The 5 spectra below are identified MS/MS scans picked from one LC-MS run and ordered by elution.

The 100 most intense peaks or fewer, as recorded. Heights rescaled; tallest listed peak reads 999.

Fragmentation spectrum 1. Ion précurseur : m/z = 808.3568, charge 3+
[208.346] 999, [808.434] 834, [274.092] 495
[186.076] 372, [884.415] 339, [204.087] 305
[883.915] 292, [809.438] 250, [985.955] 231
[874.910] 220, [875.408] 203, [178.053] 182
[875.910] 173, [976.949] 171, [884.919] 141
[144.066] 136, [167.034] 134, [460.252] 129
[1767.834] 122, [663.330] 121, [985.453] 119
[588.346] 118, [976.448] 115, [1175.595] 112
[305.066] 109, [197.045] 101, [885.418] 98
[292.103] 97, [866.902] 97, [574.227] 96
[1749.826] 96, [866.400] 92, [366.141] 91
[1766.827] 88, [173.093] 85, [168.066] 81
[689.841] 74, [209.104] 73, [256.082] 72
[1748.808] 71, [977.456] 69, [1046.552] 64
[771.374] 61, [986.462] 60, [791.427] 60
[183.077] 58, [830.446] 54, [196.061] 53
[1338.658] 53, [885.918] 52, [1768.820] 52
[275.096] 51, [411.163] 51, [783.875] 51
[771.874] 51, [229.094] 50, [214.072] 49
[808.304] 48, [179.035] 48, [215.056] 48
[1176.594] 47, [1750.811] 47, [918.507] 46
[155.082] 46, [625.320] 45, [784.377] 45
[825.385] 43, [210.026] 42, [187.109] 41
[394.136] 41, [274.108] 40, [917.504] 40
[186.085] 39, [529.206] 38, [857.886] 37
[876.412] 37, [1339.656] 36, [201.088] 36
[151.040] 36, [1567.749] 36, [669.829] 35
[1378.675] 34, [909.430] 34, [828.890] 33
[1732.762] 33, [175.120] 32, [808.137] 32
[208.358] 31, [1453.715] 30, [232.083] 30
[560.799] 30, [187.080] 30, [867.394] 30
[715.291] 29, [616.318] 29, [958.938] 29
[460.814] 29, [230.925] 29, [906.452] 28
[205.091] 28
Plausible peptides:
* EANNYEETLDKPTSR and O-linked sugar of composition HexNAc1Hex1NeuAc1 (+656.228 Da), position not fixed by the fragments	90%
Peak annotations: HexNAc fragment at 144.066; HexNAc-2H2O at 168.066; a2 at 173.093; y1 at 175.120; b2-18 at 183.077; HexNAc-H2O at 186.076; HexNAc-H2O isotope at 187.080; b2 at 201.088; HexNAc at 204.087; HexNAc isotope at 205.091; NeuAc-H2O at 274.092; NeuAc-H2O isotope at 275.096; NeuAc at 292.103; HexHexNAc at 366.141; b4-18 at 411.163; y4 at 460.252; b5-18 at 574.227; y5 at 588.346; y11^2+ at 669.829; y13^2+ at 783.875; y13^2+ isotope at 784.377; Y0^2+ at 883.915; Y0^2+ isotope at 884.415; Y0^2+ 2nd isotope at 884.919; Y0^2+ 3rd isotope at 885.418; y8 at 917.504; y8 isotope at 918.507; Y1^2+ at 985.453; Y1^2+ isotope at 985.955; Y1^2+ 2nd isotope at 986.462; y9 at 1046.552; y10 at 1175.595; y10 isotope at 1176.594; y11 at 1338.658; y11 isotope at 1339.656; Y0 at 1766.827; Y0 isotope at 1767.834

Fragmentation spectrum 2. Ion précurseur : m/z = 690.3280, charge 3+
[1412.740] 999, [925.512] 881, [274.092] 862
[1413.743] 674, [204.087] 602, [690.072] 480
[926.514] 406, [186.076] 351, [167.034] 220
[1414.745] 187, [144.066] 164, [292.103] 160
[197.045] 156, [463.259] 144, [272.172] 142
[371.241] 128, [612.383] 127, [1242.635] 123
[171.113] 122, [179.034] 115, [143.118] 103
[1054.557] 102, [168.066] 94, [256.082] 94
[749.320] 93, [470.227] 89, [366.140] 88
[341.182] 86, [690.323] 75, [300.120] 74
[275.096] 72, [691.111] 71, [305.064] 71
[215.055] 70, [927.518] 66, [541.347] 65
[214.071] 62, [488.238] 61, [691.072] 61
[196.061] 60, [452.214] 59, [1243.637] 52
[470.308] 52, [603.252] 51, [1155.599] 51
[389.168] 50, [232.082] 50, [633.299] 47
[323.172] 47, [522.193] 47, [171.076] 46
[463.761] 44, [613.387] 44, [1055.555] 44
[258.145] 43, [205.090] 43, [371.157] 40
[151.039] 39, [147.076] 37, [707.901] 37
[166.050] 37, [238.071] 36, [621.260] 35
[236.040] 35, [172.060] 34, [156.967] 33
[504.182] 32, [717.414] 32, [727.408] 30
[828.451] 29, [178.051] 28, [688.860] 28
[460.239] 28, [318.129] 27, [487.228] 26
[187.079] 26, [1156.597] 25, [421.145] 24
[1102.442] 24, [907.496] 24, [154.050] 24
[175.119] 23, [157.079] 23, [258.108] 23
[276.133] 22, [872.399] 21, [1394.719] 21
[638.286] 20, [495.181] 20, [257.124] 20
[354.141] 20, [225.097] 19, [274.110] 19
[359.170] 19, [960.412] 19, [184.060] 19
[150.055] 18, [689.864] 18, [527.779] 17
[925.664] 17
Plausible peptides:
* AVSTEPTDAAVVPR with O-linked sugar of composition HexNAc1Hex1NeuAc1 (+656.228 Da) (unlocalised)	90%
Peak annotations: a2 at 143.118; HexNAc fragment at 144.066; HexNAc-2H2O at 168.066; b2 at 171.113; y1 at 175.119; HexNAc-H2O at 186.076; HexNAc-H2O isotope at 187.079; HexNAc at 204.087; HexNAc isotope at 205.090; int DAA at 258.108; b3 at 258.145; y2 at 272.172; NeuAc-H2O at 274.092; NeuAc-H2O isotope at 275.096; NeuAc at 292.103; int STE-18 at 300.120; int STE at 318.129; b4-18 at 341.182; HexHexNAc at 366.140; y3 at 371.241; a5 at 460.239; y9^2+ at 463.259; y9^2+ isotope at 463.761; b5-18 at 470.227; y4 at 470.308; b5 at 488.238; y10^2+ at 527.779; y5 at 541.347; y6 at 612.383; y6 isotope at 613.387; prec^3+ at 690.323; y7 at 727.408; y8 at 828.451; b9 at 872.399; y9-18 at 907.496; y9 at 925.512; y9 isotope at 926.514; y9 2nd isotope at 927.518; y10 at 1054.557; y10 isotope at 1055.555; y11 at 1155.599; y11 isotope at 1156.597; y12 at 1242.635; y12 isotope at 1243.637; Y0 at 1412.740; Y0 isotope at 1413.743; Y0 2nd isotope at 1414.745

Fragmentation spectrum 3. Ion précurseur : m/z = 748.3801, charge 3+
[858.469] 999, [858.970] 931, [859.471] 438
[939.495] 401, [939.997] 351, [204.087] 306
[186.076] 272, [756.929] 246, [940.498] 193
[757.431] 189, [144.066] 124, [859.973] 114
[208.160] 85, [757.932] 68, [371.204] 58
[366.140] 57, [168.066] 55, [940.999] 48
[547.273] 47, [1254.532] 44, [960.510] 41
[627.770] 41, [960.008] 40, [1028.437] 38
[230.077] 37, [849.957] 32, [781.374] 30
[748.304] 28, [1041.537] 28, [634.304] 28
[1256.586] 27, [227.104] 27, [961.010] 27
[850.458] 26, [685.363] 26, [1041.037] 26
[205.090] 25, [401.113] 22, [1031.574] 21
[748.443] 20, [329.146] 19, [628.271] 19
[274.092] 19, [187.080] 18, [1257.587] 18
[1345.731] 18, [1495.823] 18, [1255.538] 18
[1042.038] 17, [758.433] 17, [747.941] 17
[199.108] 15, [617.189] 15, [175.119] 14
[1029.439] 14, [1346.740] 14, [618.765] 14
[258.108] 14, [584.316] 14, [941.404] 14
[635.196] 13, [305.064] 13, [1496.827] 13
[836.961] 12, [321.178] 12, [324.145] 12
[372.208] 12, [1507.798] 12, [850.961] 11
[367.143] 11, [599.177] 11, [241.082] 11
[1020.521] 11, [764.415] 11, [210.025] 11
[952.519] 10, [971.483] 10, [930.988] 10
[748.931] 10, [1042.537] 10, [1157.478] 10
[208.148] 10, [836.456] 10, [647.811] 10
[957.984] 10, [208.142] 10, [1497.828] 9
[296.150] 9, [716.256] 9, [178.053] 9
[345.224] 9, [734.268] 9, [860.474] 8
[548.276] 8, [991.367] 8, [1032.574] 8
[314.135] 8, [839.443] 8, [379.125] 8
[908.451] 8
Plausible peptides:
* RVDN(HexNAc2Hex2)VTPGITLATR	90%
Modifications: an N-glycan of composition HexNAc2Hex2 on N4
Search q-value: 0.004
From protein: Fractalkine (Cx3cl1, O35188)
Peak annotations: HexNAc fragment at 144.066; HexNAc-2H2O at 168.066; y1 at 175.119; HexNAc-H2O at 186.076; HexNAc-H2O isotope at 187.080; int TP at 199.108; HexNAc at 204.087; HexNAc isotope at 205.090; int DN at 230.077; int VDN at 329.146; HexHexNAc at 366.140; HexHexNAc isotope at 367.143; b3 at 371.204; b3 isotope at 372.208; b5 at 584.316; b6 at 685.363; Y0^2+ at 756.929; Y0^2+ isotope at 757.431; Y0^2+ 2nd isotope at 757.932; Y0^2+ 3rd isotope at 758.433; Y1^2+ at 858.469; Y1^2+ isotope at 858.970; Y1^2+ 2nd isotope at 859.471; Y1^2+ 3rd isotope at 859.973; b9 at 952.519; Y2^2+ at 960.008; Y2^2+ isotope at 960.510; Y2^2+ 2nd isotope at 961.010; Y3^2+ at 1041.037; Y3^2+ isotope at 1041.537; Y3^2+ 2nd isotope at 1042.038; Y3^2+ 3rd isotope at 1042.537

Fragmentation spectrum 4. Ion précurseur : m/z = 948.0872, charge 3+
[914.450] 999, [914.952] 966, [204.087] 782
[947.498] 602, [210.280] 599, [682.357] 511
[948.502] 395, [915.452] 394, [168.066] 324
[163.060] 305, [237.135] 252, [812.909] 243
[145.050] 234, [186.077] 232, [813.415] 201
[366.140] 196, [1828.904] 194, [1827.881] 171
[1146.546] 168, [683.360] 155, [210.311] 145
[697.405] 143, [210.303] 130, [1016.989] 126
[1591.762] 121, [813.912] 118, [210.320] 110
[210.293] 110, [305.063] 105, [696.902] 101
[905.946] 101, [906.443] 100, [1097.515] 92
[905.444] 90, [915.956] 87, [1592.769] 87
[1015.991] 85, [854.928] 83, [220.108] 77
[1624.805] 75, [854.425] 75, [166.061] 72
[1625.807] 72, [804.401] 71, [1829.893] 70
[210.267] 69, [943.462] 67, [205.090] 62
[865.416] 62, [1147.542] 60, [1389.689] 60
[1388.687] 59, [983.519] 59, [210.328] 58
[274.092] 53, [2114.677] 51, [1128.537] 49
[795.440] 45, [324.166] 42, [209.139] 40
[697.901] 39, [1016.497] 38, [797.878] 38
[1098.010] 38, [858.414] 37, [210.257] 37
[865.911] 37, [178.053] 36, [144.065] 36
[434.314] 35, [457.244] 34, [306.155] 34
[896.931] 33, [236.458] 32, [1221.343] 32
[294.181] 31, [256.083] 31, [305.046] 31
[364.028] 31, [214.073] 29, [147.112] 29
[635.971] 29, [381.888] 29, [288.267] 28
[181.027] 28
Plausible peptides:
* VHSGN(HexNAc2Hex5)FSTIPQYFK as its M+1 isotope	90%
Modifications: an N-glycan of composition HexNAc2Hex5 on N5
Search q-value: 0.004
From protein: Iduronate 2-sulfatase (Ids, Q08890)
Peak annotations: HexNAc fragment at 144.065; y1 at 147.112; HexNAc-2H2O at 168.066; HexNAc-H2O at 186.077; HexNAc at 204.087; HexNAc isotope at 205.090; a2 at 209.139; b2 at 237.135; y2 at 294.181; b3-18 at 306.155; b3 at 324.166; HexHexNAc at 366.140; y3 at 457.244; y5 at 682.357; y5 isotope at 683.360; y6 at 795.440; Y0^2+ at 812.909; Y0^2+ isotope at 813.415; Y0^2+ 2nd isotope at 813.912; Y1^2+ at 914.450; Y1^2+ isotope at 914.952; Y1^2+ 2nd isotope at 915.452; Y1^2+ 3rd isotope at 915.956; b9 at 943.462; y8 at 983.519; Y2^2+ at 1015.991; Y2^2+ isotope at 1016.497; y12 at 1388.687; y12 isotope at 1389.689; Y0 at 1624.805; Y0 isotope at 1625.807; Y1 at 1827.881

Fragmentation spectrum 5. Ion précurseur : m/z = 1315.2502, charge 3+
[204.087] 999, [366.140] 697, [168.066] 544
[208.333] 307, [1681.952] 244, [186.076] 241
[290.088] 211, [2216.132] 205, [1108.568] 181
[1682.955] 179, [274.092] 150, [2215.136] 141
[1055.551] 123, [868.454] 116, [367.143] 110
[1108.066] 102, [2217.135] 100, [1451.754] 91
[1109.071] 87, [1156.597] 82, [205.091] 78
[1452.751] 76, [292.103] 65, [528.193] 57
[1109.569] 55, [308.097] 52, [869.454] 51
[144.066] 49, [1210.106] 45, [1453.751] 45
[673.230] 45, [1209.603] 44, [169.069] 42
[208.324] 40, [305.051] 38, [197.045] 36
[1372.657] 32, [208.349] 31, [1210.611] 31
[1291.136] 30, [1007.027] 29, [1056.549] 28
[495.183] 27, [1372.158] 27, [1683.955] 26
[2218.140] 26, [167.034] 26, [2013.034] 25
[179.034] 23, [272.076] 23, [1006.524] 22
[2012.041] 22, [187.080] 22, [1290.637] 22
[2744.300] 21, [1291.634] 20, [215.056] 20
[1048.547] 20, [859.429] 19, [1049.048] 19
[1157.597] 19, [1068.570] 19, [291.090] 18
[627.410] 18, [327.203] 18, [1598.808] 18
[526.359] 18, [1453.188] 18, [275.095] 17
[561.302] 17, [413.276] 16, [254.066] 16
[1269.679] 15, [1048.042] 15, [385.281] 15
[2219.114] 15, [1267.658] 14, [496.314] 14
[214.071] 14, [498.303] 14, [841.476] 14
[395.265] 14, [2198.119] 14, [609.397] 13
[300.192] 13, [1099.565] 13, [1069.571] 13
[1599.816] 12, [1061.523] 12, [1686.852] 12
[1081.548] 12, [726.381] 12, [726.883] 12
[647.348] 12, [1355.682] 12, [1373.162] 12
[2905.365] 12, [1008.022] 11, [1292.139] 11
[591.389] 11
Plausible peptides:
* VNLSFPSAQSLPASDTHLK with an N-glycan of about 1931 Da, composition not settled, taking the precursor as the M+1 isotope peak	90%
Peak annotations: HexNAc fragment at 144.066; HexNAc-2H2O at 168.066; HexNAc-2H2O isotope at 169.069; HexNAc-H2O at 186.076; HexNAc-H2O isotope at 187.080; HexNAc at 204.087; HexNAc isotope at 205.091; b3 at 327.203; HexHexNAc at 366.140; HexHexNAc isotope at 367.143; y4 at 498.303; Hex2HexNAc at 528.193; b5 at 561.302; y14^2+ at 726.381; y14^2+ isotope at 726.883; y8 at 868.454; y8 isotope at 869.454; Y0^2+ at 1006.524; Y0^2+ isotope at 1007.027; y10 at 1068.570; y10 isotope at 1069.571; Y1^2+ at 1108.066; Y1^2+ isotope at 1108.568; Y1^2+ 2nd isotope at 1109.071; Y1^2+ 3rd isotope at 1109.569; Y2^2+ at 1209.603; Y2^2+ isotope at 1210.106; Y2^2+ 2nd isotope at 1210.611; y12 at 1267.658; Y3^2+ at 1290.637; Y3^2+ isotope at 1291.136; Y3^2+ 2nd isotope at 1291.634; Y3^2+ 3rd isotope at 1292.139; y14 at 1451.754; y14 isotope at 1452.751; y14 2nd isotope at 1453.751; y15 at 1598.808; y15 isotope at 1599.816; Y0 at 2012.041; Y0 isotope at 2013.034; Y1 at 2215.136; Y1 isotope at 2216.132; Y1 2nd isotope at 2217.135; Y1 3rd isotope at 2218.140

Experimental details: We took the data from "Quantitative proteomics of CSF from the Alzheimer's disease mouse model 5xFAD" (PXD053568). This one is from Mus musculus. 5 µL CSF digested with LysC/trypsin in ammonium bicarbonate with deoxycholate, reduced and alkylated, STAGE-tip C18 desalting; EASY-nLC 1000, 120 min gradient, Q Exactive HF, DDA and DIA; label-free quantification. Recorded for this sample: material: cerebrospinal fluid. Proteins were subjected to digestion with trypsin. Tandem mass spectra were obtained on Q Exactive HF by means of HCD fragmentation.